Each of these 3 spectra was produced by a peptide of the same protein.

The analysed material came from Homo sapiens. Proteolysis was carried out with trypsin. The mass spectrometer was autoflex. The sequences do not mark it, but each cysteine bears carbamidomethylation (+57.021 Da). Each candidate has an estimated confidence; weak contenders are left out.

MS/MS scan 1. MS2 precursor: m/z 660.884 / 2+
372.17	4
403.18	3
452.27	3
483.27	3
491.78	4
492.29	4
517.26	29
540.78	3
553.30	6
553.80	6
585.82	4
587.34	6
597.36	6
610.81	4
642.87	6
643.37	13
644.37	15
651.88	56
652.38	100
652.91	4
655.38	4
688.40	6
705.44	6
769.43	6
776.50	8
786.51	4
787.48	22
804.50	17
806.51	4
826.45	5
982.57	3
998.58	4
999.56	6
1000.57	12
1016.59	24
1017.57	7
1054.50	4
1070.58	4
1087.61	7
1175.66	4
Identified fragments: y5 = 517.26; y8 +PLV = 826.45; y9 +R = 982.57; b6 = 705.44; b7 +V = 804.50; b9 +PD = 1016.59; b10 +A = 1087.61; y4-NH3 = 403.18; y9-NH3^2+ = 483.27; y11-NH3 = 1175.66; b6-NH3 = 688.40; b7-H2O = 786.51; b7-NH3 = 787.48; b9-H2O = 998.58; b9-NH3 = 999.56; b10-NH3 = 1070.58; prec-H2O^2+ = 651.88; prec-NH3^2+ = 652.38
Matches:
#1 QPLRPLVPDASK [99%]

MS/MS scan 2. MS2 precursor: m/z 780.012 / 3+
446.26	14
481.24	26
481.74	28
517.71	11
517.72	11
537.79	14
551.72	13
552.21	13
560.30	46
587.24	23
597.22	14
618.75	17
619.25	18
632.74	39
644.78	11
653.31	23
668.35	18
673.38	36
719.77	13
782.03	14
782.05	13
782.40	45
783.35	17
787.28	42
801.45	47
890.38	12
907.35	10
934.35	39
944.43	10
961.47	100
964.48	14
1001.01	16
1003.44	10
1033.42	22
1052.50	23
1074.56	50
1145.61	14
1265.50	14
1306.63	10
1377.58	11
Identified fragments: y4 = 446.26; y5 +N = 560.30; y6 +I = 673.38; y7 +Q = 801.45; y8 +C = 961.47; y8^2+ = 481.24; y9 +I = 1074.56; y9^2+ = 537.79; y10 +A = 1145.61; y11^2+ +C = 653.31; b6 = 787.28; b7 +F = 934.35; b8 +V = 1033.42; b9^2+ +C = 597.22; b10^2+ +A = 632.74; b11 +I = 1377.58; b16^2+ = 1003.44; y8-NH3 = 944.43; y8^2+ 13C = 481.74
Matches:
#1 SWHDTCFVCAICQINLEGK [99%]

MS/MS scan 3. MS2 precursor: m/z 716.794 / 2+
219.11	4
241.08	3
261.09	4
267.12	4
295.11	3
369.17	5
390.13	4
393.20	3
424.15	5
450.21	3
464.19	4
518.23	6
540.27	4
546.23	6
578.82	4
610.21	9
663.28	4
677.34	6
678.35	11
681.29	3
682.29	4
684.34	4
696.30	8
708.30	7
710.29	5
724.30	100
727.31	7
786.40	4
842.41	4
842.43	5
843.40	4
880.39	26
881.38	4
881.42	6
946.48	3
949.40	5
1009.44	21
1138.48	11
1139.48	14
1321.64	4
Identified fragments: y3 +CER = 464.19; y5 +PY = 724.30; y7 +GV = 880.39; y8 +E = 1009.44; y9 +E = 1138.48; b2 +YM = 295.11; b3 +E = 424.15; b5 +EG = 610.21; a2 = 267.12; prec-NH3^2+ = 708.30; int. ME = 261.09; y9 13C = 1139.48
Matches:
#1 YMEEGVPYCER [99%]

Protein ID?
PDZ and LIM domain protein 7 (PDLIM7, Q9NR12).

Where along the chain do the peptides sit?
QPLRPLVPDASK (134-145), YMEEGVPYCER (380-390), SWHDTCFVCAICQINLEGK (420-438).

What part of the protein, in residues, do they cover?
42 of 457 residues covered (9%).